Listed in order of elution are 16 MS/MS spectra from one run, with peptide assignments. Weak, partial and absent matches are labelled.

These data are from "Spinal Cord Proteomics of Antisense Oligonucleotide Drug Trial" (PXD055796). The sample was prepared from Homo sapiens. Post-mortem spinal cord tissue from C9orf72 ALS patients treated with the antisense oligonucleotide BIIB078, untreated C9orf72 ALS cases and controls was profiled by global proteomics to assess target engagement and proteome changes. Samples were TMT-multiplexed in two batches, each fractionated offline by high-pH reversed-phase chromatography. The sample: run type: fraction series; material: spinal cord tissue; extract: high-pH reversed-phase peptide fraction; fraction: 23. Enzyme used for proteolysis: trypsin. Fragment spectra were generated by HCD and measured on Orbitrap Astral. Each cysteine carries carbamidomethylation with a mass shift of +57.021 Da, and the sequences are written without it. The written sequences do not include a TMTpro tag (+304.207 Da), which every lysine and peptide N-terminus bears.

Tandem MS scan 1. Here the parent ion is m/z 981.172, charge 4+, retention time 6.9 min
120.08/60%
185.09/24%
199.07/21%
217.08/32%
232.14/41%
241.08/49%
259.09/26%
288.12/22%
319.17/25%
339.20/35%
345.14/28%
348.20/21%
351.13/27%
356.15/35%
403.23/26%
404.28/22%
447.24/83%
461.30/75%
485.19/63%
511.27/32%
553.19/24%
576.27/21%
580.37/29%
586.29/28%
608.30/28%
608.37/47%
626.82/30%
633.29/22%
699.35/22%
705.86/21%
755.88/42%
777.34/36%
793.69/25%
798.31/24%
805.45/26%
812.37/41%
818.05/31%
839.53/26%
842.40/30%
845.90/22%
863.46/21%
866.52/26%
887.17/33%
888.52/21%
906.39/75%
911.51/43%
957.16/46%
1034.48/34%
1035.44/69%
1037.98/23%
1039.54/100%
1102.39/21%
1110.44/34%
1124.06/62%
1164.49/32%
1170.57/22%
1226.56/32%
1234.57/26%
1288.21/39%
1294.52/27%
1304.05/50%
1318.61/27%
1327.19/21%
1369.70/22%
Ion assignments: 1039.54 = b7, 447.24 = y5, 461.30 = b2, 906.39 = y10, 1035.44 = y11, 485.19 = internal PEEE, 120.08 = immonium F, 608.37 = b3, 232.14 = y2, 777.34 = y9, 356.15 = internal PEE, 1110.44 = y21²⁺, 1164.49 = y12, 580.37 = a3, 345.14 = internal QSE, 805.45 = b5-H2O, 319.17 = y3, 404.28 = b1, 633.29 = y7, 1170.57 = b8, 288.12 = internal TGE, 576.27 = y6
Hits:
1. VGFSQSEMVTGEGSPSPEEEEEEEEEGSGEGASGR with an M+2 precursor, 90%
Formula: C152[13C]7H244N40[15N]2O71S

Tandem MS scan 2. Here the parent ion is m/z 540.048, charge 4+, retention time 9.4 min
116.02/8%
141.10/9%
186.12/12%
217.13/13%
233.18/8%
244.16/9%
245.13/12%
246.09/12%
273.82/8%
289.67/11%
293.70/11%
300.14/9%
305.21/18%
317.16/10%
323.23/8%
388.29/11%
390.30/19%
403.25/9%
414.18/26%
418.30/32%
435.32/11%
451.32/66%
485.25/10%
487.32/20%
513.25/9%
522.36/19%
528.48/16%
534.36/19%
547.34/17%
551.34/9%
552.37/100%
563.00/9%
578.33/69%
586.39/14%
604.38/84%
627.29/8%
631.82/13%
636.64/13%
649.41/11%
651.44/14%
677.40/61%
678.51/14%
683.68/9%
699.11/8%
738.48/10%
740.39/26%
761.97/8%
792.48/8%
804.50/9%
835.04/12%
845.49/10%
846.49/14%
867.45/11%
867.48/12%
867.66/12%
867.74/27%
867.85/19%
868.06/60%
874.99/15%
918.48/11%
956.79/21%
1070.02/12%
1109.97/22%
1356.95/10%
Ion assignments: 552.37 = y2, 578.33 = b2, 451.32 = y1, 677.40 = b3, 418.30 = b1, 740.39 = y11²⁺, 414.18 = internal PAMN, 390.30 = a1, 534.36 = y2-H2O, 305.21 = whole tag, 651.44 = y3, 649.41 = a3, 738.48 = y4, 845.49 = b5, 300.14 = internal PAM, 513.25 = internal PAMNV, 627.29 = internal PAMNVN
Hits:
1. LCVPAMNVNDSVTK with an M+1 precursor, 99%
Formula: C80[13C]14H160N20[15N]4O28S2

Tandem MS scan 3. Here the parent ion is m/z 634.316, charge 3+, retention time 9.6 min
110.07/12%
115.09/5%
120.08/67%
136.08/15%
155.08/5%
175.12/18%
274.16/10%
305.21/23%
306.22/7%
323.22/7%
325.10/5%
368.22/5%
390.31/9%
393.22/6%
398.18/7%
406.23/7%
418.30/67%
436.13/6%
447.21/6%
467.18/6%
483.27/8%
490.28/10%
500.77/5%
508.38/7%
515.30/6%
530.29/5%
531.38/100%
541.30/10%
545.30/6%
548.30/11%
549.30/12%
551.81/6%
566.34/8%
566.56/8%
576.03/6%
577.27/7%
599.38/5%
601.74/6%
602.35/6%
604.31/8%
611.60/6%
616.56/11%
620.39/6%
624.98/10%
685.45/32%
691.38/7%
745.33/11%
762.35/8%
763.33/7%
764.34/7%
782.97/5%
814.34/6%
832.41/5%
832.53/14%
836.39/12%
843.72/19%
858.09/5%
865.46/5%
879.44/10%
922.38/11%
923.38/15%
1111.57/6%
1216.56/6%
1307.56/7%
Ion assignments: 531.38 = b2, 120.08 = immonium F, 418.30 = b1, 685.45 = b4, 305.21 = whole tag, 175.12 = y1, 832.53 = b5, 922.38 = y8, 745.33 = y7-NH3, 390.31 = a1, 762.35 = y7, 577.27 = y5, 436.13 = internal M[Oxidation]CQ, 155.08 = internal PG
Hits:
1. IIPGFM[Oxidation]CQGGDFT[Dehydrated]R, 50%
2. IIPGFM[Oxidation]CQGGD[Dehydrated]FTR, 40%

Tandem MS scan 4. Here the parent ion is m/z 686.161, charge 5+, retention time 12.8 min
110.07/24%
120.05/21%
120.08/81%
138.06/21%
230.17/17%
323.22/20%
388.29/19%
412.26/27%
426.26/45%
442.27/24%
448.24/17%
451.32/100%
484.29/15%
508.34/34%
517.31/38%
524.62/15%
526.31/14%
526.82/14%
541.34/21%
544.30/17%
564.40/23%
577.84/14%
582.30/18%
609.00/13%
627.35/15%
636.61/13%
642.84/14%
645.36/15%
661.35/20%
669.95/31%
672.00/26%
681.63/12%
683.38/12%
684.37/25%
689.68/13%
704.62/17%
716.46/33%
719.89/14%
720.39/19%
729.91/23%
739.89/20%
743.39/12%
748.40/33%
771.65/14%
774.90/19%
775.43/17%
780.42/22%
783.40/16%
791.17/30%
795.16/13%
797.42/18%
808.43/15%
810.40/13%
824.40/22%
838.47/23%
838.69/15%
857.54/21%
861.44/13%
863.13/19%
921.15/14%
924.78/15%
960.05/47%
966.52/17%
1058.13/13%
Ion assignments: 451.32 = y1, 120.08 = immonium F, 426.26 = b6²⁺, 517.31 = b8-H2O²⁺, 748.40 = b13²⁺, 684.37 = b11²⁺, 110.07 = immonium H, 442.27 = b1, 564.40 = y2, 541.34 = b2, 739.89 = b13-NH3²⁺, 720.39 = b12²⁺ M+1, 966.52 = y14²⁺, 627.35 = b10²⁺, 526.82 = b8²⁺ M+1, 719.89 = b12²⁺, 526.31 = b8²⁺
Hits:
1. HVGPGVLSMANAGPNTN[Deamidated]GSQFFICTIK, 65%
2. HVGPGVLSMANAGPN[Deamidated]TNGSQFFICTIK, 10%

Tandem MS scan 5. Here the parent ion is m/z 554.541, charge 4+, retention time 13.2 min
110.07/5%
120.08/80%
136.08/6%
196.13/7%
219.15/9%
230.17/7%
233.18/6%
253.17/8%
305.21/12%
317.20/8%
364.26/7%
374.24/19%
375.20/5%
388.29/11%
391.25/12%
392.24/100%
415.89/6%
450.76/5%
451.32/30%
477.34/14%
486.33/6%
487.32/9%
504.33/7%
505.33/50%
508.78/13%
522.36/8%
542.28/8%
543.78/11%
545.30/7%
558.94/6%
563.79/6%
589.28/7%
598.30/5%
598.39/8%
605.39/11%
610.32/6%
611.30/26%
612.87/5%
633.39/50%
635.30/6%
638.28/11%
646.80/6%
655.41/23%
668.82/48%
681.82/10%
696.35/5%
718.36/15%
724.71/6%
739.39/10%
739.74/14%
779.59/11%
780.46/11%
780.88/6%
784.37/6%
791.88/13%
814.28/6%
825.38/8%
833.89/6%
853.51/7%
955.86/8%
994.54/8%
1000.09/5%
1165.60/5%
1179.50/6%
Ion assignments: no assignments
Hits: not identified

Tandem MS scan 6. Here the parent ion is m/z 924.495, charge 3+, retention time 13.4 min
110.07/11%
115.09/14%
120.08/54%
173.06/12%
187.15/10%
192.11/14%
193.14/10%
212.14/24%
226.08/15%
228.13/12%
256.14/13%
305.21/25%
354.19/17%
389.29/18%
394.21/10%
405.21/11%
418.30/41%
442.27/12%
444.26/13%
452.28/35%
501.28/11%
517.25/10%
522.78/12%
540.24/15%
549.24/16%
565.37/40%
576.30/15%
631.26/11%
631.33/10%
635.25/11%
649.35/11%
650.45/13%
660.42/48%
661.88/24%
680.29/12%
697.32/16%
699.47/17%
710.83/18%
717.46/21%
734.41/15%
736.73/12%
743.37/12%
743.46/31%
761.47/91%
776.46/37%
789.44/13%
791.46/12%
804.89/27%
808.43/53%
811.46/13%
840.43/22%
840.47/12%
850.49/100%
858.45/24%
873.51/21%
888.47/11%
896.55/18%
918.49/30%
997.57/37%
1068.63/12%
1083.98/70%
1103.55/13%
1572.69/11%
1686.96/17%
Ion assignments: no assignments
Hits: none found

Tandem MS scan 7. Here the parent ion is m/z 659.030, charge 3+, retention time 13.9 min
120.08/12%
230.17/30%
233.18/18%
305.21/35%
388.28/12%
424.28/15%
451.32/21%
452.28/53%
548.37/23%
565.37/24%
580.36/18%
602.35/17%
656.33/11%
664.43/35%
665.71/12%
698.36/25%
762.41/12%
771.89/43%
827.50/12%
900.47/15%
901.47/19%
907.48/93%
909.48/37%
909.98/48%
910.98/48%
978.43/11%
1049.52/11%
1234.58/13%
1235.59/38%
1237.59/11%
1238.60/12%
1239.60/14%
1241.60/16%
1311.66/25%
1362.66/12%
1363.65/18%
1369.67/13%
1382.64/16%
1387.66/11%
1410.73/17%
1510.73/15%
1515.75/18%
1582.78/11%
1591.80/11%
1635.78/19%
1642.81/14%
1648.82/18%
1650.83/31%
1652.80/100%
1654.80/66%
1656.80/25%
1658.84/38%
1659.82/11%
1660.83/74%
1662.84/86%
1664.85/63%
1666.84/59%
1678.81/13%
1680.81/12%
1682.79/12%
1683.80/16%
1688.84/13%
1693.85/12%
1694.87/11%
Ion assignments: 452.28 = b1, 305.21 = whole tag, 664.43 = b3, 1311.66 = y8, 565.37 = b2, 451.32 = y1, 580.36 = y2, 1410.73 = y9, 424.28 = a1, 120.08 = immonium F, 827.50 = b4, 762.41 = y10²⁺, 1049.52 = y6, 656.33 = y8²⁺
Hits:
1. FLVYVANFDEK with a sodium ion in place of a proton (+21.982 Da) (unlocalised), 90%

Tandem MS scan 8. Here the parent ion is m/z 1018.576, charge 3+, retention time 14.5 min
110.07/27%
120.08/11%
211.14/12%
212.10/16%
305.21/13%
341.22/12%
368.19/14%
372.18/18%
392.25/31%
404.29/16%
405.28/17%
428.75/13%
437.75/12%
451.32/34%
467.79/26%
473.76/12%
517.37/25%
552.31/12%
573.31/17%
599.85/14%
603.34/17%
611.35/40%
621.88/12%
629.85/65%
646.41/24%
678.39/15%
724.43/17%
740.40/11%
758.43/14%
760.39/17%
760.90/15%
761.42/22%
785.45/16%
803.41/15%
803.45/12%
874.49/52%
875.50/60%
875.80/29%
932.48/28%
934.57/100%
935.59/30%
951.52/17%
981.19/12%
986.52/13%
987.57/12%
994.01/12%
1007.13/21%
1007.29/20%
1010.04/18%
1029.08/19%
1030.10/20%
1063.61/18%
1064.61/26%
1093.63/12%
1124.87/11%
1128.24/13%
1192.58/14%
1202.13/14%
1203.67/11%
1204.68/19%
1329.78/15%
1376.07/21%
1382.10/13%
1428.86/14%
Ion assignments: 934.57 = y5, 629.85 = b9²⁺, 875.50 = b6 M+1, 874.49 = b6, 611.35 = y2, 451.32 = y1, 392.25 = b1, 1064.61 = y6 M+1, 467.79 = y5²⁺, 761.42 = b5, 1063.61 = y6, 573.31 = b8²⁺, 603.34 = b3, 724.43 = y3, 305.21 = whole tag, 803.45 = y11-H2O²⁺, 341.22 = internal ILGG, 120.08 = immonium F
Hits:
1. SPNGTIRN[Deamidated]ILGGTVFREPIICK with an M+2 precursor, 70%
2. SPN[Deamidated]GTIRNILGGTVFREPIICK with an M+2 precursor, 10%

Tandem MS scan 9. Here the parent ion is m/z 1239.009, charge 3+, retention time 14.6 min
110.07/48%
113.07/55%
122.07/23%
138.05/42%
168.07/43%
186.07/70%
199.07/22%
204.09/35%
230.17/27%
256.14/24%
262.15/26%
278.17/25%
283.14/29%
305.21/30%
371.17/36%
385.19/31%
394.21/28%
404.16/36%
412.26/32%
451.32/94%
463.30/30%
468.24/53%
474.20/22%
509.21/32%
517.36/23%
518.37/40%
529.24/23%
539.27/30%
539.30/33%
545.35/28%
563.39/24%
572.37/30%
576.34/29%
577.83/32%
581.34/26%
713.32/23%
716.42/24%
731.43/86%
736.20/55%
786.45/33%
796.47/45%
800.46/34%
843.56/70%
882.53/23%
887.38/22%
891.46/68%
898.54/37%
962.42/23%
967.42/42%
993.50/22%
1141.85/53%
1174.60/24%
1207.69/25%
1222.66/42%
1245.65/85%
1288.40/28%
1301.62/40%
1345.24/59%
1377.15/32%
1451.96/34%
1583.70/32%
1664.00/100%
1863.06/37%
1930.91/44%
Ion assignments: 1664.00 = y12, 451.32 = y1, 731.43 = b4, 1245.65 = b8, 891.46 = b5, 468.24 = internal PQLE, 110.07 = immonium H, 518.37 = a2, 371.17 = internal PCL, 539.27 = internal PAPCL, 305.21 = whole tag, 1174.60 = b7
Hits:
1. QLQGCPWAPGPAPCLLPQLELHPGLLDK with an M+1 precursor, 55%

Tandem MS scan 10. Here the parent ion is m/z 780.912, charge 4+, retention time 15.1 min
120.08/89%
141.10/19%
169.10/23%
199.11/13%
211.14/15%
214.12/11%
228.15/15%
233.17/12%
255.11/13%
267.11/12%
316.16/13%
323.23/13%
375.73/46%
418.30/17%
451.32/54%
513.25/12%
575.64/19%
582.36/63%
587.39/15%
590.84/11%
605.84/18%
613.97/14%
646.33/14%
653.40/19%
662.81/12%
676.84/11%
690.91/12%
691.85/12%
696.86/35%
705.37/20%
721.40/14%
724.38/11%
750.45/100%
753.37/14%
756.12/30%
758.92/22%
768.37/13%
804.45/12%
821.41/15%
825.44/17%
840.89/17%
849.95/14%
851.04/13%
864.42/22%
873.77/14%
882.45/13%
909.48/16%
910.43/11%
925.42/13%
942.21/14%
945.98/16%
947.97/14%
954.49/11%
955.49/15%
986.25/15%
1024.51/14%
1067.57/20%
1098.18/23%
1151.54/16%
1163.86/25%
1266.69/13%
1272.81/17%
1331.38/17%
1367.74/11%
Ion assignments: 750.45 = y4, 120.08 = immonium F, 582.36 = y2, 451.32 = y1, 375.73 = y4²⁺, 696.86 = b9-NH3²⁺, 1067.57 = b6, 705.37 = b9²⁺, 653.40 = y3, 418.30 = b1, 825.44 = b4, 955.49 = b5 M+1, 613.97 = b13³⁺, 954.49 = b5, 214.12 = internal GGV
Hits:
1. LMFEELRN[Deamidated]ACRGGGVGGFLPAMK with an M+1 precursor, 85%
Formula: C125[13C]14H225N33[15N]4O37S3

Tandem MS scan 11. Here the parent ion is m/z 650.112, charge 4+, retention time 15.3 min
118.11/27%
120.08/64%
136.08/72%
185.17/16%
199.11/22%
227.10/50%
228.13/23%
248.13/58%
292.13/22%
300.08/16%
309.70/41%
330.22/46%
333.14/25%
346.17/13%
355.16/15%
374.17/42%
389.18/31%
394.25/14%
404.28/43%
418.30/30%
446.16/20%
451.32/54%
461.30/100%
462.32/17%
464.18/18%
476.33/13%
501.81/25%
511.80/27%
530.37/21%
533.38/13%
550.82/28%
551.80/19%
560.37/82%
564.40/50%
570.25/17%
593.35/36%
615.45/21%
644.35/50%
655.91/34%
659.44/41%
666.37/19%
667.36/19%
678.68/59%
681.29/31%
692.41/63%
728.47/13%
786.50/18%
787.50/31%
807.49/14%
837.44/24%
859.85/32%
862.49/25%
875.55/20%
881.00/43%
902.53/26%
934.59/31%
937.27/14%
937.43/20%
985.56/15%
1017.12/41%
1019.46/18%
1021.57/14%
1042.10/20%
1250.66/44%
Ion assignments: 461.30 = b2, 560.37 = b3, 136.08 = immonium Y, 120.08 = immonium F, 451.32 = y1, 564.40 = y2, 1250.66 = b9, 404.28 = b1, 374.17 = internal FPE, 659.44 = b4, 787.50 = b5, 550.82 = y6²⁺, 464.18 = internal FSND, 985.56 = y5-H2O
Hits:
1. VGVVQFSNDVFPEFYLK with an M+1 precursor, 99%
Formula: C112[13C]14H188N22[15N]4O32

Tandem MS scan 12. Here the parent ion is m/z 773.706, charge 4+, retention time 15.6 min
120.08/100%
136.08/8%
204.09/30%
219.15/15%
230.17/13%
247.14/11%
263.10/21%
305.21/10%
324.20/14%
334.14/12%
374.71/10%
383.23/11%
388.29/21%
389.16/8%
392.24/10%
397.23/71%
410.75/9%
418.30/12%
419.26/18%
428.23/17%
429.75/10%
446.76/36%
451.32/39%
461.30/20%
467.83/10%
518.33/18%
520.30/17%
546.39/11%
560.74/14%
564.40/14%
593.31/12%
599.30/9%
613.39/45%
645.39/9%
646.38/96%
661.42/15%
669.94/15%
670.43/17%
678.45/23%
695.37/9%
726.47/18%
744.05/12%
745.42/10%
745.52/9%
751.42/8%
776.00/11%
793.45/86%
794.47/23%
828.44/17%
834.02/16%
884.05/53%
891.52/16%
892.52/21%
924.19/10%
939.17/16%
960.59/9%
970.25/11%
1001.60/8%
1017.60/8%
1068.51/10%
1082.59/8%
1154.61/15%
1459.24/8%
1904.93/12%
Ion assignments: 120.08 = immonium F, 646.38 = b3, 793.45 = b4, 884.05 = y10²⁺, 613.39 = y5²⁺, 451.32 = y1, 678.45 = y3, 263.10 = internal FD, 892.52 = b5, 518.33 = b2, 726.47 = y7²⁺, 419.26 = b1, 891.52 = y18³⁺, 661.42 = y3-NH3, 669.94 = y6²⁺, 1154.61 = b7, 219.15 = internal FV-CO, 564.40 = y2, 334.14 = internal FDA, 776.00 = y8²⁺, 247.14 = internal FV, 546.39 = y2-H2O, 305.21 = whole tag, 960.59 = y12-NH3²⁺, 1017.60 = y13-H2O²⁺
Hits:
1. NVQFVFDAVTDVIIKN[Deamidated]NLK with an M+1 precursor, 90%
Formula: C124[13C]21H235N27[15N]6O39

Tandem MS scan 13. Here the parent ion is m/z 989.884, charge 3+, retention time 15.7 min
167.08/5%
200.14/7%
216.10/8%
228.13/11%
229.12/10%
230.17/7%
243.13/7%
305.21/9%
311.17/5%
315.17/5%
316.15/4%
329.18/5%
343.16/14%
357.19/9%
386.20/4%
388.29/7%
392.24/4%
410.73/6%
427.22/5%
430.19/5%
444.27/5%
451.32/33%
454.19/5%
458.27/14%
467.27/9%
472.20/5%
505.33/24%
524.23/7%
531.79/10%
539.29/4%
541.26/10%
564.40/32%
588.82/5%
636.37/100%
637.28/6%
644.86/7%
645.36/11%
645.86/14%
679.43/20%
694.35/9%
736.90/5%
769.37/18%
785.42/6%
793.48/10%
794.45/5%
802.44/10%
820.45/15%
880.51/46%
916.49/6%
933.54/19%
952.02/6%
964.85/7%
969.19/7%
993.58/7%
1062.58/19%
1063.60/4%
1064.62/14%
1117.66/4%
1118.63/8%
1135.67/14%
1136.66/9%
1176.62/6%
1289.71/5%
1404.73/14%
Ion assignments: 451.32 = y1, 505.33 = b2, 933.54 = b6, 820.45 = b5, 305.21 = whole tag, 392.24 = b1
Hits:
1. SLEADLMQLQEDLAAAERARK with an M+1 precursor, 55%

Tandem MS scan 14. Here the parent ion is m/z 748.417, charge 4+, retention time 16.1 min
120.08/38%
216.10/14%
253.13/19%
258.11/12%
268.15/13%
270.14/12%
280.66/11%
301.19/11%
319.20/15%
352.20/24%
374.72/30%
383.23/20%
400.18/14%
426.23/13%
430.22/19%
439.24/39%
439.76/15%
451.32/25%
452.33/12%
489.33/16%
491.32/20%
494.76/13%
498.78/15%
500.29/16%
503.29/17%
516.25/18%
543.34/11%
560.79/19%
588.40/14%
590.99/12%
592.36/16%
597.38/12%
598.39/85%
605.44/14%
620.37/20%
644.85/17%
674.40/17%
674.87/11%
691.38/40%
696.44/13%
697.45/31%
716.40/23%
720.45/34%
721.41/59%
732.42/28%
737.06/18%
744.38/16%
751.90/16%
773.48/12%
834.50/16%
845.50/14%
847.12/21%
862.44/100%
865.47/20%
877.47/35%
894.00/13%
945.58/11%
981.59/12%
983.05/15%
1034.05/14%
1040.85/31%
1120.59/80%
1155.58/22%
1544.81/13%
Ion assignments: 598.39 = y2, 1120.59 = b8, 721.41 = b4, 120.08 = immonium F, 697.45 = y3, 451.32 = y1, 491.32 = b2, 834.50 = b5, 592.36 = b3, 1544.81 = b12-NH3
Hits:
1. SVTELNGDIITNTMTLGDIVFK with an M+1 precursor, 90%
Formula: C120[13C]14H223N27[15N]4O42S

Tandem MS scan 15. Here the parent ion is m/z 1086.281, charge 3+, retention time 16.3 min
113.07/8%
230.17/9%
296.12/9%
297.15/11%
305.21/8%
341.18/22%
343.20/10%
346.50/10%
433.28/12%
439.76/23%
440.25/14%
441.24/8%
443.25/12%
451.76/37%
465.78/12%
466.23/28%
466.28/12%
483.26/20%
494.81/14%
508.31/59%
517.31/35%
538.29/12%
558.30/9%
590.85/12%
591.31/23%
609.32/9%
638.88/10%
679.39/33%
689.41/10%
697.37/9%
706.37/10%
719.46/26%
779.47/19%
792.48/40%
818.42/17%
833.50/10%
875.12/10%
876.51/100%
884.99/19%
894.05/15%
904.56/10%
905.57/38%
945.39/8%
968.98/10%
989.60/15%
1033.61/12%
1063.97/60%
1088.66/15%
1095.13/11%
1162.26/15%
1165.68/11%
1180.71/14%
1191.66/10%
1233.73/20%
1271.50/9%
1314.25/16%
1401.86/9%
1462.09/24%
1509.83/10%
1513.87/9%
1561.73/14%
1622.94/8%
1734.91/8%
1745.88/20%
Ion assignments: 876.51 = y6, 719.46 = b4, 779.47 = y5, 989.60 = y7, 1088.66 = y8, 1180.71 = b8, 443.25 = internal LTDL, 1033.61 = b7, 297.15 = internal PGAA, 833.50 = b5, 1509.83 = b11, 1622.94 = b12, 305.21 = whole tag
Hits:
1. STLINSLFLTDLYPERVIPGAAEK with an M+1 precursor, 80%

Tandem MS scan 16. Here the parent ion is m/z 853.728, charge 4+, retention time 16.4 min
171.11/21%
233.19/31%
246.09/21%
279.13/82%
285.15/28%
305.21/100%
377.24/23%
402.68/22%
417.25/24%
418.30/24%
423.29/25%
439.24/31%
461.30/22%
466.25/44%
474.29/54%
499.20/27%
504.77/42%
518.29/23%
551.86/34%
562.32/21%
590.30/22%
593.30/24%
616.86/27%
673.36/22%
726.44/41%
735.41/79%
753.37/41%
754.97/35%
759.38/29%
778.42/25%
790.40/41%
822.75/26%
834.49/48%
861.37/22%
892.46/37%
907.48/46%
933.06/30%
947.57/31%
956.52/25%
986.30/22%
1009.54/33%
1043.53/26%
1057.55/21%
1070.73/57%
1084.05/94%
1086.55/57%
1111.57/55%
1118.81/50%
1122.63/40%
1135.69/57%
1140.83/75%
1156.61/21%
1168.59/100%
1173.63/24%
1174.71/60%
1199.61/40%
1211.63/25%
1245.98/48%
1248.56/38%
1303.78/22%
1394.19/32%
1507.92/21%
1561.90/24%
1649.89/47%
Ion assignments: 305.21 = whole tag, 279.13 = y2, 735.41 = b4, 1174.71 = b8, 834.49 = b5, 947.57 = b6
Hits:
1. TITDVINIGIGGSDLGPLM[Oxidation]VTEALKPY, 55%